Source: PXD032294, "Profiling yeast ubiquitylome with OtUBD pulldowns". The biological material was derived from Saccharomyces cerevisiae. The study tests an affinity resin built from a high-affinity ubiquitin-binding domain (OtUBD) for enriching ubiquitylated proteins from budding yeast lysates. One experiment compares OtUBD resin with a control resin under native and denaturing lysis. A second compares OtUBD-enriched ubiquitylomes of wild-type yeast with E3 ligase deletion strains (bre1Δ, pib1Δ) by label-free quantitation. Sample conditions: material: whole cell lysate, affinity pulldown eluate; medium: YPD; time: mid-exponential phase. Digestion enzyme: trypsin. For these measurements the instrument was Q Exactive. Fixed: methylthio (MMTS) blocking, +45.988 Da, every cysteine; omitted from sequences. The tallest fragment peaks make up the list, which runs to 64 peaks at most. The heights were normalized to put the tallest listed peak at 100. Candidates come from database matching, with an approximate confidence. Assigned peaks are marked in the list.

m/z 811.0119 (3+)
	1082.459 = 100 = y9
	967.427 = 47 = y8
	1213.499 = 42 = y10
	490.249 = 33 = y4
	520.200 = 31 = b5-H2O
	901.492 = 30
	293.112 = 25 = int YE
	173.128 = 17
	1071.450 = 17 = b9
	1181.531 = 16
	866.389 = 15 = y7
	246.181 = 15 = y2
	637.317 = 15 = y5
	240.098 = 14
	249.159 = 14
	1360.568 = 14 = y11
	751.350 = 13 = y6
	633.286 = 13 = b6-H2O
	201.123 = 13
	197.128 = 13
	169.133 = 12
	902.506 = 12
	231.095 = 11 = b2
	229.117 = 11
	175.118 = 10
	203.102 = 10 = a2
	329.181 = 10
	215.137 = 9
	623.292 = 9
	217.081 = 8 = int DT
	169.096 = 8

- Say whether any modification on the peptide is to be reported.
  No reportable modification.

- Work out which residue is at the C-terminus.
  That is lysine (K).

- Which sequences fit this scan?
  TEGSYIYEQFMDTDNFEDVK - very high

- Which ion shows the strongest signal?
  m/z 1082.459 is due to y9, that is, the last 9 residues (DTDNFEDVK), charge 1+.